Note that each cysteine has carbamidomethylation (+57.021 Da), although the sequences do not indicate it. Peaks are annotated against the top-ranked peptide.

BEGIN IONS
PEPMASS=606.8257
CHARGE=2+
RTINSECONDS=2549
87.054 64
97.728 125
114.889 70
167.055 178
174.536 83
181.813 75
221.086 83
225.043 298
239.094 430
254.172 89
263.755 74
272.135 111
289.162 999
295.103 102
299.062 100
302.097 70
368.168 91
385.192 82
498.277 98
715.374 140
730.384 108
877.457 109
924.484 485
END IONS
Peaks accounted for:
  289.162 y(2)
  715.374 y(6)
  385.192 b(3)
  498.277 b(4)
  924.484 b(8)
  272.135 y(2)-17
  368.168 b(3)-17
  87.054 a(1)
Leading candidate: NNRIPLTDNR
Conf.: fairly confident, 90%
Chemical formula: C49H85N19O17; Mass error: -0.2 ppm; Share of listed intensity explained: 51%; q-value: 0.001; Protein's organism: Chlamydomonas reinhardtii; Residues whose order the peaks leave open: N1-R3, P5-D8, N9-R10

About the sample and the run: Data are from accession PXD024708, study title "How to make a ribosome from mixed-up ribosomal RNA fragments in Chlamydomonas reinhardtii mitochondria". Sample origin: Chlamydomonas reinhardtii. The study characterises the mitochondrial ribosome of the green alga Chlamydomonas reinhardtii by biochemistry, cryo-EM, cryo-ET and amiRNA knockdowns. Mitoribosomes were isolated from purified mitochondria by sucrose density gradients, and gradient fractions were analysed by nanoLC-MS/MS to identify their protein composition. Only one run is deposited here. Protein digestion was performed with trypsin. What were the spectra measured on? Q Exactive.